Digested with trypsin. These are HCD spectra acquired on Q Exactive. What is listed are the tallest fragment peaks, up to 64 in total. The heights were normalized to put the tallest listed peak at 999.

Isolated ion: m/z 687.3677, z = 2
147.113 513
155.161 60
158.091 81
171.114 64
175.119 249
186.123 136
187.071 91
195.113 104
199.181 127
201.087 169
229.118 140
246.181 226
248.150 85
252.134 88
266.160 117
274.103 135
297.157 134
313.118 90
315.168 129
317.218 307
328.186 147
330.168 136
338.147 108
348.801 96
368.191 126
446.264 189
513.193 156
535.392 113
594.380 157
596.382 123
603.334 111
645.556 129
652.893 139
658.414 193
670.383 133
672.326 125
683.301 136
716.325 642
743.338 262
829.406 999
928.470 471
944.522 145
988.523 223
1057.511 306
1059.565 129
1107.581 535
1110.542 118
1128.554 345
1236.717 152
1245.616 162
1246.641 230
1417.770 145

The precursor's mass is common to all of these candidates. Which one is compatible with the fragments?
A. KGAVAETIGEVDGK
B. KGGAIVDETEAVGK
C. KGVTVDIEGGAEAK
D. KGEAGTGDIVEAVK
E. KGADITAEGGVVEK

Candidate D.

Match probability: 0.99
Peak labels:
* 147.113 = y1
* 171.114 = int AV
* 186.123 = b2
* 187.071 = int GE
* 201.087 = int EA
* 229.118 = int DI
* 246.181 = y2
* 274.103 = int TGD
* 297.157 = b3-18
* 315.168 = b3
* 317.218 = y3
* 328.186 = int DIV
* 368.191 = b4-18
* 446.264 = y4
* 658.414 = y6
* 716.325 = b8
* 829.406 = b9
* 928.470 = b10
* 988.523 = y10
* 1057.511 = b11
* 1059.565 = y11
* 1110.542 = b12-18
* 1128.554 = b12
* 1245.616 = y13